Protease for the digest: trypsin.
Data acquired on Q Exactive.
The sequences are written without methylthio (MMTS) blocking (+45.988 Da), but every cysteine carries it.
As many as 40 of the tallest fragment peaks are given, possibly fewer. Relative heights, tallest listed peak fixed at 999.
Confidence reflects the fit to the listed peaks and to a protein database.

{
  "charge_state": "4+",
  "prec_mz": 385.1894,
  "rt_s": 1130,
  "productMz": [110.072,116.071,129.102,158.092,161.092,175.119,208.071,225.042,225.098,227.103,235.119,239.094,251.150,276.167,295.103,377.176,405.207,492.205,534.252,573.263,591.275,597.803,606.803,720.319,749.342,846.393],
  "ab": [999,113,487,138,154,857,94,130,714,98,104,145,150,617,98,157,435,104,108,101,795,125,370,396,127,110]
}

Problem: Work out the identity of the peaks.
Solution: 175.12 -> y1+, 276.17 -> y2+, 405.21 -> y3+, 534.25 -> y4+, 591.28 -> y5+, 720.32 -> y6+, 606.80 -> y10++, 158.09 -> y1-NH3+, 573.26 -> y5-H2O+, 597.80 -> y10-H2O++, 161.09 -> a2+, 225.10 -> int(SH), 251.15 -> int(HL), 110.07 -> immonium H

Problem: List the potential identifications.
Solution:
* TSHHLNKEGEETR, confident

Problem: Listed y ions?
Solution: y1, y2, y3, y4, y5, y6 and y10.

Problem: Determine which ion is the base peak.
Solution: The signal at m/z 110.072 is annotated immonium H: the immonium ion of histidine.